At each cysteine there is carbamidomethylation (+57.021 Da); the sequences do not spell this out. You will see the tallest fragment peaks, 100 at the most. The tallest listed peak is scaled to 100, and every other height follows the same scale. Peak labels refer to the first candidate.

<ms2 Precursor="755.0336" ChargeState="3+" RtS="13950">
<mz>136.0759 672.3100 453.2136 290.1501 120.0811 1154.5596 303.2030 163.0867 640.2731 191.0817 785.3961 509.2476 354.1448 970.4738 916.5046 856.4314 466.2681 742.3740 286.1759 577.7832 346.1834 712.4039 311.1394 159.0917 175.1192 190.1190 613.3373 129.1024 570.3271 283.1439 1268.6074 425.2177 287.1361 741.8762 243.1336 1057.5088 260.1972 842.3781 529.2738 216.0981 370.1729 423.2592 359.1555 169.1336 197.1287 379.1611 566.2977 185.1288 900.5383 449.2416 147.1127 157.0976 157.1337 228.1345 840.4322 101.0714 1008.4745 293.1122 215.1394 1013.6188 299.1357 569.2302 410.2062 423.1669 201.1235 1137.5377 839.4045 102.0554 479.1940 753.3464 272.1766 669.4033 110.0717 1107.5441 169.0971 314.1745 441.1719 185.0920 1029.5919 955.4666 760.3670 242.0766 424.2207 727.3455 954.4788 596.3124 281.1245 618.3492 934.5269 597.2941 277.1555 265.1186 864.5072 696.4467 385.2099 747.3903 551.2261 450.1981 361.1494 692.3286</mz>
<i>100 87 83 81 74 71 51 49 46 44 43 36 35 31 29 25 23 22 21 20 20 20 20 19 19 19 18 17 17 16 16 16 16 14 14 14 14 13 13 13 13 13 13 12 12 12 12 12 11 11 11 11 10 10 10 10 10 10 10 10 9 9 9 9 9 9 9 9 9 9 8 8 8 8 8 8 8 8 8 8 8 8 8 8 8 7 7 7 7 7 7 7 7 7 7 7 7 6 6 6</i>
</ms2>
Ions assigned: 175.1192 -> y1, 346.1834 -> y3, 509.2476 -> y4, 672.3100 -> y5, 785.3961 -> y6, 856.4314 -> y7, 970.4738 -> y8, 1057.5088 -> y9, 1154.5596 -> y10, 577.7832 -> y10^2+, 1268.6074 -> y11, 955.4666 -> y17^2+, 191.0817 -> b1, 354.1448 -> b2, 441.1719 -> b3, 569.2302 -> b4, 640.2731 -> b5, 839.4045 -> y7-17, 1137.5377 -> y10-17, 423.1669 -> b3-18, 551.2261 -> b4-18, 163.0867 -> a1, 157.0976 -> internal PS-28, 157.1337 -> internal AI-28, 185.0920 -> internal PS, 185.1288 -> internal AI, 215.1394 -> internal IE-28, 216.0981 -> internal SQ, 228.1345 -> internal LN, 243.1336 -> internal IE, 277.1555 -> internal IY, 281.1245 -> internal NPS-18, 287.1361 -> internal SQA, 299.1357 -> internal NPS, 361.1494 -> internal YSQ-18, 370.1729 -> internal PSNA, 379.1611 -> internal YSQ, 450.1981 -> internal YSQA, 101.0714 -> Q immonium, 102.0554 -> E immonium, 120.0811 -> F immonium, 136.0759 -> Y immonium
Assignment: (carb)-FYSQAIELNPSNAIYYGNR
Match confidence: almost certain, 99%
Mods: carbamylation on the N-terminus; Chemical formula: C102H147N27O32; Calculated monoisotopic mass: 2262.0705 Da; Source protein: Serine/threonine-protein phosphatase 5 (PPP5C, P53041); Protein positions: 50-68; Protein's organism: Homo sapiens; Observed mass: 2262.079 Da; Residues whose order the peaks leave open: I6-L8, G17-N18

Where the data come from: Material from Homo sapiens was analysed. Recorded for this sample: material: cell line; strain: SNU119. The peptides result from digestion with trypsin. Dissociation method: HCD.